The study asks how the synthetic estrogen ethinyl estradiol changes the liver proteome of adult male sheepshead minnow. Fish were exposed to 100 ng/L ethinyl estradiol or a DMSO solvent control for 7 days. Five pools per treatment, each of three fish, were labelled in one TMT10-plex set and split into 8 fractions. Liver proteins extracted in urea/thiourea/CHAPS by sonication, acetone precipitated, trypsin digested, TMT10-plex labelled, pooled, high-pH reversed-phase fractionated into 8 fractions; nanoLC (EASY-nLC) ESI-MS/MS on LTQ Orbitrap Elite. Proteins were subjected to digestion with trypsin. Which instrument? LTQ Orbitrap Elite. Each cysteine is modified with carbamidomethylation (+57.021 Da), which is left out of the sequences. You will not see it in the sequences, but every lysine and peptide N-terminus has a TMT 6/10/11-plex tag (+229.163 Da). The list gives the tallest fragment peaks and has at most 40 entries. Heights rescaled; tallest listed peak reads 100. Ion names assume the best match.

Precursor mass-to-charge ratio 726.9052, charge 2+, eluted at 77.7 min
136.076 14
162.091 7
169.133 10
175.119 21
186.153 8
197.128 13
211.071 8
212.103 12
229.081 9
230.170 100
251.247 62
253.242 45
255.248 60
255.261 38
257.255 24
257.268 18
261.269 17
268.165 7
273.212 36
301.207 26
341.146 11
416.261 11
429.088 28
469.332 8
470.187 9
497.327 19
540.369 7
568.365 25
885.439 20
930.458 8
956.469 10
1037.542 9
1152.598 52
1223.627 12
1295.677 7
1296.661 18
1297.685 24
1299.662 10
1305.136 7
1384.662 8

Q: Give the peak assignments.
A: y1 175.119 | y3 416.261 | y7 885.439 | y8 956.469 | y10 1152.598 | b1 301.207 | b3 497.327 | b4 568.365 | b8 1037.542 | a1 273.212 | a3 469.332 | a4 540.369 | PVA internal 268.165 | PNE internal 341.146 | PNEE internal 470.187 | intact tag 230.170

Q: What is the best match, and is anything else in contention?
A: APVAPNEEQLR 99%

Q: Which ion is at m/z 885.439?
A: The ion observed at m/z 885.439 is y7. It represents the last 7 residues (PNEEQLR), charge 1+.

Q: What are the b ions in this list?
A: b1, b3, b4 and b8.

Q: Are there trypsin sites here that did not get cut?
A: The peptide contains none.

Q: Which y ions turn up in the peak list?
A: y1, y3, y7, y8 and y10.